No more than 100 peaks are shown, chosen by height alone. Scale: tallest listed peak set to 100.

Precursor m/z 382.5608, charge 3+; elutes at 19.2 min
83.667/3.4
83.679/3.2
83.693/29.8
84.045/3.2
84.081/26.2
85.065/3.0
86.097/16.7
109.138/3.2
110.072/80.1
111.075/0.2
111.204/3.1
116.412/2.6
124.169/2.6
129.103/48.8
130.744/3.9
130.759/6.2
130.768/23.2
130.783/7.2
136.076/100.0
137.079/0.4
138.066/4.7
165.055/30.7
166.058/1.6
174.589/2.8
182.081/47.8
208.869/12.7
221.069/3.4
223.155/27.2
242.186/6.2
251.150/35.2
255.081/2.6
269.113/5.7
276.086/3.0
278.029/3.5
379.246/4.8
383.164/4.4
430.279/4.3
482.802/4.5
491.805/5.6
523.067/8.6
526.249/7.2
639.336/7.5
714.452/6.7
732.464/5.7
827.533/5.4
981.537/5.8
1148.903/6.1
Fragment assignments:
- 182.08: y1
- 269.11: y2
- 526.25: y4
- 639.34: y5
- 251.15: b2
- 379.25: b3
- 482.80: b8++
- 430.28: b7-H2O++
- 223.16: a2
- 242.19: LK internal
- 84.05: immonium E-H2O
- 84.08: immonium K-NH3
- 86.10: immonium L/I
- 110.07: immonium H
- 136.08: immonium Y
- 111.08: immonium H isotope
- 137.08: immonium Y isotope
Best candidate: HLKKLKESY
Conf.: very strong, 99%
Mods: none
Chemical formula: C53H88N14O14
Mass error: +0.1 ppm
Share of listed intensity explained: 60%
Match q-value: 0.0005
Protein: Small ubiquitin-related modifier 1 (SUMO1, P63165)
Stretches of unproven order: H1-L2, K6-E7

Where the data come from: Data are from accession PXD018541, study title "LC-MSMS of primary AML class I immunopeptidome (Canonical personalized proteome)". The biological material was derived from Homo sapiens. Experimental condition: material: leukemic blasts; clinical group: acute myeloid leukemia; extract: MHC class I peptides. Which protease was used? None; the peptides were measured undigested. Instrument = Q Exactive HF.